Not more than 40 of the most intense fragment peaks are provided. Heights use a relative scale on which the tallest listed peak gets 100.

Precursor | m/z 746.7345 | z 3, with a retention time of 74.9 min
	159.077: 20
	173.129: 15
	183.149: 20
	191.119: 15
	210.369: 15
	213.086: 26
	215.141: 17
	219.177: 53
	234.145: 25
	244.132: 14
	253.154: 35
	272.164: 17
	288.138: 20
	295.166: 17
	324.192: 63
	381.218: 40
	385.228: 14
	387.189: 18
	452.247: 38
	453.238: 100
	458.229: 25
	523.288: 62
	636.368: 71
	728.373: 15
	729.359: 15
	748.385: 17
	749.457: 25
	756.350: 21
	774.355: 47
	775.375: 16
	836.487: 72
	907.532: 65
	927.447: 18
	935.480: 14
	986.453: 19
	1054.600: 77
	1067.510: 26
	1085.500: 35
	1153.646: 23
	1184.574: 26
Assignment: SAIDASQTPDVVFASILAAFSK, probability 99%
Modifications: none
Error: +10.6 ppm
Matched intensity: 61%
Bonds covered: 16 of 21
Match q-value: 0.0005
Protein's organism: Homo sapiens
Precursor neutral mass: 2237.182 Da
Identified fragments:
mz,ion
159.077,b2
213.086,internal-PD
234.145,y2
272.164,b3
381.218,y3
387.189,b4
452.247,y4
458.229,b5
523.288,y5
636.368,y6
749.457,y7
756.350,b8-H2O
774.355,b8
836.487,y8
907.532,y9
986.453,b10
1054.600,y10
1067.510,b11-H2O
1085.500,b11
1153.646,y11
1184.574,b12

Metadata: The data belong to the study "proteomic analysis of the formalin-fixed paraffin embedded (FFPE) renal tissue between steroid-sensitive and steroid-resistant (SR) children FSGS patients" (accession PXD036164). The sample analysed here came from Homo sapiens. Sample conditions: material: kidney biopsy, formalin-fixed paraffin-embedded; clinical group: focal segmental glomerulosclerosis (children). The protein sample was treated with trypsin for digestion. Spectra were acquired by HCD fragmentation; the instrument was Q Exactive HF.